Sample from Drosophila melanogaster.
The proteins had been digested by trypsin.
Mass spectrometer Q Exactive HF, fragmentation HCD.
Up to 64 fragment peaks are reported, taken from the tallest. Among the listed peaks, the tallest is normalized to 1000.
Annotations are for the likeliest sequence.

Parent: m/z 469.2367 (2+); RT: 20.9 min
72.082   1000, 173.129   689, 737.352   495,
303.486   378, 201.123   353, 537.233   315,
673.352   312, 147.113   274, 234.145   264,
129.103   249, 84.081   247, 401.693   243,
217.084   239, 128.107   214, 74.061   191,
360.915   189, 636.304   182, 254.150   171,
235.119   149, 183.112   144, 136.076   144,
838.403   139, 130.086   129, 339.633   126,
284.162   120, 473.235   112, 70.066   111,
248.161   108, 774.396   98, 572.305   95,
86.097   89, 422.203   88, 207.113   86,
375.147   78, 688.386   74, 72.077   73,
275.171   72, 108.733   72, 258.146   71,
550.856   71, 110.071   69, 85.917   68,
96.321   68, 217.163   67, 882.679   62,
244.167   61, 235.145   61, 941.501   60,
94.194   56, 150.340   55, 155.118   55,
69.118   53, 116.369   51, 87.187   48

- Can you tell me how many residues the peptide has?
  It has 8 residues.

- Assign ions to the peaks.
  72.082 [imm. V], 74.061 [imm. T], 84.081 [imm. K-NH3], 129.103 [y1-H2O], 130.086 [y1-NH3], 147.113 [y1], 173.129 [a2], 183.112 [b2-H2O], 201.123 [b2], 258.146 [y2-NH3], 275.171 [y2], 284.162 [b3-H2O], 422.203 [y3], 473.235 [y4-CH4SO], 537.233 [y4], 572.305 [y5-CH4SO], 636.304 [y5], 673.352 [y6-CH4SO], 737.352 [y6], 774.396 [y7-CH4SO], 838.403 [y7]

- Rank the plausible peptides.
    VTTVDM[Oxidation]QK (prob. 0.99)

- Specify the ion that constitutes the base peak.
  The peak at m/z 72.082 is assigned to imm. V, which represents the immonium ion of valine.

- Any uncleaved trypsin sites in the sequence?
  It has none.

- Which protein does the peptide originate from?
  Chloride intracellular channel Clic (Clic, Q9VY78), residues 63 to 70.

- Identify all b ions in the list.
  b2.